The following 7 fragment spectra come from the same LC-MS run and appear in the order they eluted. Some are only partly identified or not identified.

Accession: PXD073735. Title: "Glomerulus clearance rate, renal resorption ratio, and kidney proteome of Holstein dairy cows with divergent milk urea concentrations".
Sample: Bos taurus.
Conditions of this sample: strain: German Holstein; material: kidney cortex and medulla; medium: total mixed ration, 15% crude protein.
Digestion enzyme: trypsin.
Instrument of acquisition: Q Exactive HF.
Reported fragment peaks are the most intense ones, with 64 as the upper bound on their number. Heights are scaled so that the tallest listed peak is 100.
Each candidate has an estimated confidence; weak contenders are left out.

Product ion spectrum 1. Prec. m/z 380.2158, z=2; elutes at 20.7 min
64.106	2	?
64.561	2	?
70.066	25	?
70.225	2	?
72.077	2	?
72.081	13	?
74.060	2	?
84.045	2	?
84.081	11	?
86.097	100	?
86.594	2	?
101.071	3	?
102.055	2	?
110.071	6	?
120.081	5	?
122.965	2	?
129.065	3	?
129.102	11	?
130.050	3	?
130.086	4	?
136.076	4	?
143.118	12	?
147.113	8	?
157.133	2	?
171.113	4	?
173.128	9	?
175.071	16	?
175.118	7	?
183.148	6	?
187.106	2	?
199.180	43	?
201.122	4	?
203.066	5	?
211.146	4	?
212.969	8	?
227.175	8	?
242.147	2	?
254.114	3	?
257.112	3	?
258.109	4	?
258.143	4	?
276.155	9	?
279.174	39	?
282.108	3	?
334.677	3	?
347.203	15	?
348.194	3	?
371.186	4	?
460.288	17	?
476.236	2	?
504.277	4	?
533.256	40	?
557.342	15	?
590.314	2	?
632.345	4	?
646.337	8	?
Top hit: none found

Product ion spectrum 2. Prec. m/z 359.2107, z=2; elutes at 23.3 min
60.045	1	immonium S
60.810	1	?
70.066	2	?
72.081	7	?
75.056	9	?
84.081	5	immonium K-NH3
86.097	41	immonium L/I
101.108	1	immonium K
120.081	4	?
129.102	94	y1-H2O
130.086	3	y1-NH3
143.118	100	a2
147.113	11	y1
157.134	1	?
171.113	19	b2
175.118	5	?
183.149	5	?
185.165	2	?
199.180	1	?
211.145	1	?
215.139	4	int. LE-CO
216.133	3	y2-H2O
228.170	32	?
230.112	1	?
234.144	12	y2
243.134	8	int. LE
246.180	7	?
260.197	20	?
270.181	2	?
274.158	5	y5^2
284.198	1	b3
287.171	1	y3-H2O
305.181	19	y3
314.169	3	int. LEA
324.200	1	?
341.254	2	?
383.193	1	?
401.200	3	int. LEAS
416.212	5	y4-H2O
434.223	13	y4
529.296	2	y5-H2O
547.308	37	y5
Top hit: GILEASK
Assignment confidence: favoured

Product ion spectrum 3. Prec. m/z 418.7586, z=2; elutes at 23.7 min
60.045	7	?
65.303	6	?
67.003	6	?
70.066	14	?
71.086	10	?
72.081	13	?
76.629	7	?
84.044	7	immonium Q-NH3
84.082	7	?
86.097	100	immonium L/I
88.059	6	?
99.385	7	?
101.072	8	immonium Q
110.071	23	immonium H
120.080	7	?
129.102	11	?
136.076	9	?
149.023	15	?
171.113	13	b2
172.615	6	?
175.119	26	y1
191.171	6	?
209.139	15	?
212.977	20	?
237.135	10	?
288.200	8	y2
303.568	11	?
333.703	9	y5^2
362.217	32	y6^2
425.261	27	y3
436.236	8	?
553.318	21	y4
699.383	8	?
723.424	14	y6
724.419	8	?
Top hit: LGLQHLR
Assignment confidence: probable

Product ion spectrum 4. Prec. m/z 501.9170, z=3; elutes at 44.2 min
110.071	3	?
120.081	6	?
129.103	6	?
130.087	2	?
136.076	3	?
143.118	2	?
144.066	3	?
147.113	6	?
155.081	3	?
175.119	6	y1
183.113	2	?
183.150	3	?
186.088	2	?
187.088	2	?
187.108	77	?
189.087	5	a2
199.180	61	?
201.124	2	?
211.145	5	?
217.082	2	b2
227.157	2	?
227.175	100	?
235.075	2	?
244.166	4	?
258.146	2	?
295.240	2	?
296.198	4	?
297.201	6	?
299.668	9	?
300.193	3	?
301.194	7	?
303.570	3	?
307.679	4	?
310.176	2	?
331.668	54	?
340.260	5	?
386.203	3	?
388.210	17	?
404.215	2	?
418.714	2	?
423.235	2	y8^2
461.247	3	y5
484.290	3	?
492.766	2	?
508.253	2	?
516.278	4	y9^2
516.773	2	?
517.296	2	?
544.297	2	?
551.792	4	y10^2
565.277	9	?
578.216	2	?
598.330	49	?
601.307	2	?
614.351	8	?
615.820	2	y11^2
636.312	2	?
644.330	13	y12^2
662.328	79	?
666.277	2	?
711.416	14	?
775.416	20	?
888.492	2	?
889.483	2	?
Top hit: DTGQAWRDLSAAGR
Assignment confidence: favoured
Not ruled out: SM[Oxidation]VEDAQLPLEQK [outside chance]
More than one peptide fits the precursor and some of the fragments.
Likely co-fragmented peptide: ILLPGM[Oxidation]VSR/2 at m/z 501.29, with b2 227.175, b3 340.260, y4 508.253, y5 565.277, y6 662.328, y7 775.416, y8 888.492

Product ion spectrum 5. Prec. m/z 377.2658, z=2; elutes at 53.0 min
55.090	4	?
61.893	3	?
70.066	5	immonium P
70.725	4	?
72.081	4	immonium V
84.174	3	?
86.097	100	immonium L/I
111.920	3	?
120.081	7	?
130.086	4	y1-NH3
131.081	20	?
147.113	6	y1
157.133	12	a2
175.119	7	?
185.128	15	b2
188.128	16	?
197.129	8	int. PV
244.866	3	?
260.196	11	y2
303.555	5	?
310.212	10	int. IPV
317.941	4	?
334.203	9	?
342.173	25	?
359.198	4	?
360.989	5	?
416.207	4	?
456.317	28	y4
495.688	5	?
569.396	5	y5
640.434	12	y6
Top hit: IAIPVLK
Assignment confidence: probable

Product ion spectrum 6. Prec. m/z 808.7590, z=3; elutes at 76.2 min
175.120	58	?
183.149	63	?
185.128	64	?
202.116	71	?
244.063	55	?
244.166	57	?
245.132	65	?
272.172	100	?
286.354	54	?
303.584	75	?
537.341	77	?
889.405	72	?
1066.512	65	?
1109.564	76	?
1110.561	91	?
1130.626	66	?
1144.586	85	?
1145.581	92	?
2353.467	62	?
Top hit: not identified

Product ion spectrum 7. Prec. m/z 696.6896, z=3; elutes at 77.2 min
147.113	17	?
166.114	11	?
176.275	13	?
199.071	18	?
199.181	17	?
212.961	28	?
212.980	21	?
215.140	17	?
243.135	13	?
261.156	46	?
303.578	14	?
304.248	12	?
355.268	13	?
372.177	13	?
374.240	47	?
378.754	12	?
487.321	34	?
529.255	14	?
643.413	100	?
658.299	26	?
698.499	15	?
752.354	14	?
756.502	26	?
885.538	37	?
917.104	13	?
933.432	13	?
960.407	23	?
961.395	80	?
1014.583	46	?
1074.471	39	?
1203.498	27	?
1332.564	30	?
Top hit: none found